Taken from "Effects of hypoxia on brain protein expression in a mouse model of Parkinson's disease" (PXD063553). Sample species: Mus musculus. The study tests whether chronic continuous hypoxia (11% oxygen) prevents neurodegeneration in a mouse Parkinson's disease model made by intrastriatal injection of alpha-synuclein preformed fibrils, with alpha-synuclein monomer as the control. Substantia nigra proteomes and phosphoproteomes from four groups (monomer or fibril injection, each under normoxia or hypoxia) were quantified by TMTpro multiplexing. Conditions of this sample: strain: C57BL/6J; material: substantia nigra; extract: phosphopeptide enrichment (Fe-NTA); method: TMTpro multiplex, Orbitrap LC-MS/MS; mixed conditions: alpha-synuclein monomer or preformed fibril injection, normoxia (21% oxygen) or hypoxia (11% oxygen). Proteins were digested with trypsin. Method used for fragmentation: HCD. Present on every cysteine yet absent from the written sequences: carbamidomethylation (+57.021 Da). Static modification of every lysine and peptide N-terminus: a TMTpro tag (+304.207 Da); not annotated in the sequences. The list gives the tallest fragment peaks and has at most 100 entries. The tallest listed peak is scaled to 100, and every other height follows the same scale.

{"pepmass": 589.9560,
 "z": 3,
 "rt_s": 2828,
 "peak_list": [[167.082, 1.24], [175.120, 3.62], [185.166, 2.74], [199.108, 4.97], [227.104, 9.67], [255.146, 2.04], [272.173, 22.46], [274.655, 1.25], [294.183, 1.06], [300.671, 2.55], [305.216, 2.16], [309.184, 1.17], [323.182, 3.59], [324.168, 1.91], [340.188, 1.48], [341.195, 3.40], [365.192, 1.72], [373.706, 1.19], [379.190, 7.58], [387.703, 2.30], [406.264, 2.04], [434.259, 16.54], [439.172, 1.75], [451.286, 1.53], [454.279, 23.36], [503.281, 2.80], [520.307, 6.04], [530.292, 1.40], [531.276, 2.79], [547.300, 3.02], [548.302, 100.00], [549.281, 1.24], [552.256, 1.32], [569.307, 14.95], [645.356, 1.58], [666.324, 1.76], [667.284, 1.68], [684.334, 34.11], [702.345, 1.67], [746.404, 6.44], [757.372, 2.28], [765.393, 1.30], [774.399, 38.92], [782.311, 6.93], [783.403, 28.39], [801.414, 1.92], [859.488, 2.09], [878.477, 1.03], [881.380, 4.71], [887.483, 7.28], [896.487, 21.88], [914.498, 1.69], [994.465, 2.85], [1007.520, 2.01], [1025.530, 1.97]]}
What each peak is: {"y1": 175.120, "y2": 272.173, "y3": 439.172, "y4": 552.256, "y5": 667.284, "y6": 782.311, "y7": 881.380, "y8": 994.465, "b1": 434.259, "b2": 548.302, "b3": 645.356, "b4": 774.399, "b5": 887.483, "y2-NH3": 255.146, "y3-H3PO4": 341.195, "y4-H3PO4": 454.279, "y5-H3PO4": 569.307, "y6-H3PO4": 684.334, "y7-H3PO4": 783.403, "y8-H3PO4": 896.487, "y9-H3PO4": 1025.530, "b2-H2O": 530.292, "b2-NH3": 531.276, "b4-NH3": 757.372, "a1": 406.264, "a2": 520.307, "a4": 746.404, "a5": 859.488, "int. PE-CO": 199.108, "int. PE": 227.104, "int. PEL": 340.188, "tag ion": 305.216}
Proposed peptides: {"ENPELVDDLS[Phospho]PR": 0.99}
Modified residues: phosphorylation on S10
Precursor error: +2.8 ppm
Explained intensity: 89%
Protein's organism: Mus musculus
Precursor neutral mass: 1766.846 Da
Stretches of unproven order: none